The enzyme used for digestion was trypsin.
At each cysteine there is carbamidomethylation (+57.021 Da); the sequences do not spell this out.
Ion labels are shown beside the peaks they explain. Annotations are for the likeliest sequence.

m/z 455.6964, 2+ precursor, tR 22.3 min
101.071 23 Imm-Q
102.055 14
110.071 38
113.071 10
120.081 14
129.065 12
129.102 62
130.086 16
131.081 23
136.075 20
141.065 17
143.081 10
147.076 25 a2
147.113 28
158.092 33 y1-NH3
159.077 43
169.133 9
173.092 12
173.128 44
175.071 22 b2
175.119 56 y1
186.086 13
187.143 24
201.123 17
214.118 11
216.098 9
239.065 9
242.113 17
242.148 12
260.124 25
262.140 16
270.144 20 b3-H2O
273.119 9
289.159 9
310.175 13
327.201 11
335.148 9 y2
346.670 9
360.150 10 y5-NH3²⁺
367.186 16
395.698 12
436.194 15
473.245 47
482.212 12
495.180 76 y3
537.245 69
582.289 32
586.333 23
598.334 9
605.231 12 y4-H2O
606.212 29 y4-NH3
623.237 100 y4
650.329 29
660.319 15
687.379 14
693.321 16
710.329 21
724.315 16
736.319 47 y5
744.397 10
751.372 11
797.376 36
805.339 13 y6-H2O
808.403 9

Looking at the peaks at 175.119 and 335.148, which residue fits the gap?
Here the gap is 160.029, a match for cysteine (C) with carbamidomethylation with its residue mass of 160.031.

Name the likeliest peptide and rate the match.
SSLQCCR (99%)
Probable co-eluting peptide: TGTLTM(ox)NR, 2+, precursor 455.23. Ions: b2 159.077, b3 260.124, y2 289.159, y3 436.194, y4 537.245, y5 650.329, y6 751.372